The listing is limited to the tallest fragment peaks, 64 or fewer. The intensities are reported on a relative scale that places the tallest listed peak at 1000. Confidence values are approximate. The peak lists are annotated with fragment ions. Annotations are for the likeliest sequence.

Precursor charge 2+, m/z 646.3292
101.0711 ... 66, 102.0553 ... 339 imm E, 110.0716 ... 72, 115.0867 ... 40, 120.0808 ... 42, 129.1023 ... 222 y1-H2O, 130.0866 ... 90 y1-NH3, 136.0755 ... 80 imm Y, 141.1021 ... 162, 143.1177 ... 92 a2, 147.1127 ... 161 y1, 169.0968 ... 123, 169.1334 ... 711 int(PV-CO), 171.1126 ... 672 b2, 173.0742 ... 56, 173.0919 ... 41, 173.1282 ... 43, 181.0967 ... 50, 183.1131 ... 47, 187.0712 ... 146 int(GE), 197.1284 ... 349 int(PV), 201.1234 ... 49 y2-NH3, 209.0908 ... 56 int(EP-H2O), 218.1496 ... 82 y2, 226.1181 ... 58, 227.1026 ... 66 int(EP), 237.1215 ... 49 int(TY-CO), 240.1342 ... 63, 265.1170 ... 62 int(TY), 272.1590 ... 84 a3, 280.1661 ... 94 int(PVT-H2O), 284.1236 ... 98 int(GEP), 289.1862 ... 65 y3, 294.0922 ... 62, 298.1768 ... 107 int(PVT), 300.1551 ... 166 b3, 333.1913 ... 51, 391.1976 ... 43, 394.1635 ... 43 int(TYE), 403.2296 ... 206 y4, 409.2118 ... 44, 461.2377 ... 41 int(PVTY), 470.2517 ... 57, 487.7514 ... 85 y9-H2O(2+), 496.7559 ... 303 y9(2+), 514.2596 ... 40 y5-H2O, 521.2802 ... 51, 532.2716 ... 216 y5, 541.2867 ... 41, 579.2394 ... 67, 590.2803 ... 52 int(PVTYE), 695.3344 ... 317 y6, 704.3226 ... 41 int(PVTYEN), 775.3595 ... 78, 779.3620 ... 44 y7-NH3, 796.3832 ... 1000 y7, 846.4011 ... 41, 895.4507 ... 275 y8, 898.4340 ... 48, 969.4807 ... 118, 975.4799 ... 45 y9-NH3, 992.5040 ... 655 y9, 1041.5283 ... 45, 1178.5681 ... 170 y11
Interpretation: IGEPVTYENAAK, 0.99
Share of listed intensity explained: 82% | Backbone bonds with an ion: 11 of 11 | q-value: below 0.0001 | From protein: Replication protein A 70 kDa DNA-binding subunit (RPA1, Q24492) | Protein positions: 115-126 | Species: Drosophila melanogaster | Observed mass: 1290.644 Da

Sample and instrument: Species sampled: Drosophila melanogaster. The proteins underwent trypsin digestion. Mass spectrometer: Q Exactive. Fragmentation method: HCD.